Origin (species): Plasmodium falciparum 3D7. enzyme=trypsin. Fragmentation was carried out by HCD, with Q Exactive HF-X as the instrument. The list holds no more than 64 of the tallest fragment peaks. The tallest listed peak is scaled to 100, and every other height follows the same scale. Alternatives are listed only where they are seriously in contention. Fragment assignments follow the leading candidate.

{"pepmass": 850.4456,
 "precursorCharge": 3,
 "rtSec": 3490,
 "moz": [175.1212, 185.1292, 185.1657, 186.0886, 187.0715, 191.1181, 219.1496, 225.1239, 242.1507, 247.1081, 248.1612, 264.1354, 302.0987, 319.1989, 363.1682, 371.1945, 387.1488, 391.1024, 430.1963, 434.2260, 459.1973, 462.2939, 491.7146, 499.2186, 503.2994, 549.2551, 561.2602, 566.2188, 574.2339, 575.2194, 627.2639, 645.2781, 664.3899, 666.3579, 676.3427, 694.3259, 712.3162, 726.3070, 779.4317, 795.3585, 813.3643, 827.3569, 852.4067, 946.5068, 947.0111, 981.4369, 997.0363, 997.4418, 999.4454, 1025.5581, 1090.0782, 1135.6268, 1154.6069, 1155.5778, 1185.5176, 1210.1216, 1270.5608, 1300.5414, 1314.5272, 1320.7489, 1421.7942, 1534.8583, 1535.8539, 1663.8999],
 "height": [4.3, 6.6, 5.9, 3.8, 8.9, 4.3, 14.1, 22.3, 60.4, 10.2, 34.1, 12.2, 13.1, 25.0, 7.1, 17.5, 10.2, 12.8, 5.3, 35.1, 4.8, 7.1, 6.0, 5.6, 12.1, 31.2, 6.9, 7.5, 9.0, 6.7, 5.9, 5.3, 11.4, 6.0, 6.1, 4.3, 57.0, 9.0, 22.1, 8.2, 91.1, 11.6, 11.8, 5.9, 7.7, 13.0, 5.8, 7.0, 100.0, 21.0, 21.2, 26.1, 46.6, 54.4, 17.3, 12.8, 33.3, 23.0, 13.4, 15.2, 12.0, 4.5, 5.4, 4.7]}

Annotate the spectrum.
248.1612: y2+
462.2939: y4+
664.3899: y6+
1135.6268: y11+
1320.7489: y13+
1421.7942: y14+
1534.8583: y15+
1663.8999: y16+
946.5068: y18++
997.0363: y19++
1025.5581: y20++
1090.0782: y21++
1154.6069: y22++
242.1507: b2+
371.1945: b3+
1210.1216: y23-NH3++
225.1239: b2-NH3+
997.4418: b9-H2O+
947.0111: y18++ 13C
1535.8539: y15+ 13C

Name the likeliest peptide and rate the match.
IQEEGTEVELTGKGATEITTTITK
Match confidence: 0.99